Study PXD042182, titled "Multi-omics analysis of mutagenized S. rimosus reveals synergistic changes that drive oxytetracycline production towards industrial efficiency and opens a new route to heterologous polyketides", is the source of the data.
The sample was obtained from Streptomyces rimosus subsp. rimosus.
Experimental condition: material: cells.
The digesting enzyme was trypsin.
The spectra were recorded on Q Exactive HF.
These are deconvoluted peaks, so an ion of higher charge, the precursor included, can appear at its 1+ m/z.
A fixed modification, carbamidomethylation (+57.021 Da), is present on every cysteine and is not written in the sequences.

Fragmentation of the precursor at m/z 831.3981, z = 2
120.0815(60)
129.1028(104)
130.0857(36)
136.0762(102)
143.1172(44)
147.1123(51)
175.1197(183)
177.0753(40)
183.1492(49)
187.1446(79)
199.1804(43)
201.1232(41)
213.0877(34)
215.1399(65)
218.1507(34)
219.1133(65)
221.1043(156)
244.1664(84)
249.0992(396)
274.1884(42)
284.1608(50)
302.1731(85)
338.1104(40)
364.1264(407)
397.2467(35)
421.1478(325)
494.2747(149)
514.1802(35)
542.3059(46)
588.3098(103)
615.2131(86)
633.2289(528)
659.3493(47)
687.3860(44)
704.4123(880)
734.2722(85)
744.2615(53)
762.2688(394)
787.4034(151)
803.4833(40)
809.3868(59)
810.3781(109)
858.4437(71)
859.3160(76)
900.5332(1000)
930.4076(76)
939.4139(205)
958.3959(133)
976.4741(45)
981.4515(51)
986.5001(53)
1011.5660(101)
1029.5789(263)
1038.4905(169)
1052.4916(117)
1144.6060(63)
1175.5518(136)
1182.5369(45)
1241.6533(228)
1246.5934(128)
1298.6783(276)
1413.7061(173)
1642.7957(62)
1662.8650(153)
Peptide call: [-17.0265]-QHDGPDEPVPIGYVR (0.99)
Modifications: cyclisation to pyroglutamate on the N-terminus; Calculated monoisotopic mass: 1660.7845 Da; Precursor mass error: -1.7 ppm; Bond coverage: 11 of 14; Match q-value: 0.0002; Precursor neutral mass: 1660.782 Da; Order not fixed by the main ion series: Q1-H2, P10-I11, G12-Y13
Explained peaks:
mz,ion
136.0762,immonium Y
175.1197,y1
213.0877,PD internal
221.1043,a2
249.0992,b2
274.1884,y2
364.1264,b3
421.1478,b4
494.2747,y4
615.2131,b6-H2O
633.2289,b6
687.3860,y6-NH3
704.4123,y6
734.2722,a7
744.2615,b7-H2O
762.2688,b7
803.4833,y7
900.5332,y8
958.3959,b9
1011.5660,y9-H2O
1029.5789,y9
1144.6060,y10
1241.6533,y11
1298.6783,y12
1413.7061,y13